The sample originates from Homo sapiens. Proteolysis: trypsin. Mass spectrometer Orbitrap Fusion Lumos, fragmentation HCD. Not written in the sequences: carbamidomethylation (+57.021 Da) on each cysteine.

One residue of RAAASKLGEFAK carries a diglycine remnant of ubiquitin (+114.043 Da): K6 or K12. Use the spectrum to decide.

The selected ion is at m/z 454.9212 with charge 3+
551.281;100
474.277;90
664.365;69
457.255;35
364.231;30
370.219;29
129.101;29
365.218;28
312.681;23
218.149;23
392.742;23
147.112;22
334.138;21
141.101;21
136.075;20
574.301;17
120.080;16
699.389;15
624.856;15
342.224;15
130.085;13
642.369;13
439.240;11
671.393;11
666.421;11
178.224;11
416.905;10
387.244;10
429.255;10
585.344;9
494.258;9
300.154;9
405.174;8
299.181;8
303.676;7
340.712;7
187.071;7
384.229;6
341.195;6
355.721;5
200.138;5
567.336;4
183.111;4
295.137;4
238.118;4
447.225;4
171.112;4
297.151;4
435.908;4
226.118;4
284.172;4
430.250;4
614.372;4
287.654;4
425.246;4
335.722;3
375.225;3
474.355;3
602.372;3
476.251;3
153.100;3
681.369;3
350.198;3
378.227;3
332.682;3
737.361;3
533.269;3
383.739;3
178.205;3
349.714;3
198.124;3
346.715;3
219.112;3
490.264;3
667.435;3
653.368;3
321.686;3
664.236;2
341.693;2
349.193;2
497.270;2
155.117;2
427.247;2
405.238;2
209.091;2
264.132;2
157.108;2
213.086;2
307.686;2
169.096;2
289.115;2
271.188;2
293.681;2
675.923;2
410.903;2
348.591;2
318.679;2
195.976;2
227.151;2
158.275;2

The site that agrees with y3 at 365.218, y5 at 551.281 and y6 at 664.365 is K6 and not K12. K6 carries the modification: RAAASK(gg)LGEFAK.

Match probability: 0.99
Annotated peaks: {"551.281": "y5", "664.365": "y6", "457.255": "b5", "370.219": "b4", "129.101": "y1-H2O", "365.218": "y3", "218.149": "y2", "147.112": "y1", "334.138": "internal GEF", "120.080": "Imm-F", "699.389": "b6", "342.224": "a4", "130.085": "y1-NH3", "439.240": "b5-H2O", "671.393": "a6", "429.255": "a5", "494.258": "y4", "300.154": "internal LGE", "405.174": "internal GEFA", "299.181": "b3", "187.071": "internal GE", "341.195": "b6-H2O(2+)", "200.138": "y2-H2O", "183.111": "y3(2+)", "447.225": "internal LGEF", "171.112": "internal LG", "476.251": "y4-H2O", "681.369": "b6-H2O", "350.198": "b6(2+)", "332.682": "y6(2+)", "533.269": "y5-H2O", "219.112": "internal FA", "497.270": "y8(2+)", "271.188": "a3"}